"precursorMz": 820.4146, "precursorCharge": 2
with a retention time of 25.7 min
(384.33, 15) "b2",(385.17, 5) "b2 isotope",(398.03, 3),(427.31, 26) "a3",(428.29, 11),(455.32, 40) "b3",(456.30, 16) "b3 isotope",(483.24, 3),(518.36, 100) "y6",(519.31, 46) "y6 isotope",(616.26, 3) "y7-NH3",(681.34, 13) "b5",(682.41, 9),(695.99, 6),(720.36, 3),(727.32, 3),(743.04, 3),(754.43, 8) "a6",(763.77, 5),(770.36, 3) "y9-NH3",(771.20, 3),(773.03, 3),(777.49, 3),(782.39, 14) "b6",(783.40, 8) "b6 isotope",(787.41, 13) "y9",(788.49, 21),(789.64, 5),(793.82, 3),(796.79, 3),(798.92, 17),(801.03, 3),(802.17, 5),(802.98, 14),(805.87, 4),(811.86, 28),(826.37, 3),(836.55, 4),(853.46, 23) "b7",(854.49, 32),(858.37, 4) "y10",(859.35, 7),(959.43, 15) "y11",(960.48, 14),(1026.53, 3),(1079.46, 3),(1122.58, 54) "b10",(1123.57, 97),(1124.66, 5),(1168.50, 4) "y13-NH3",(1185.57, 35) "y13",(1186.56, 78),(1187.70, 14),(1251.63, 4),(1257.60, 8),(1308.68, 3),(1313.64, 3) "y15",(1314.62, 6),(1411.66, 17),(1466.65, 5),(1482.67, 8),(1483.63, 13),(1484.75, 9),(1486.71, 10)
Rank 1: (+229.16)-PGAPETAPGDGAGASR (90%)
Mods: a TMT 6/10/11-plex tag on the N-terminus
Chemical formula: C65[13C]4H111N20[15N]O25
Mass error: -1.1 ppm
Bonds covered: 7 of 15
Termini: one end was not made by the enzyme
Order not fixed by the main ion series: P4-E5, P8-D10, G11-R16

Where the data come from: Taxon: Homo sapiens. Conditions of this sample: fraction: 5. Enzymatic digestion was performed using trypsin. Setup: Orbitrap Fusion Lumos, CID. Low-resolution MS/MS; allow 0.5 m/z on fragment masses.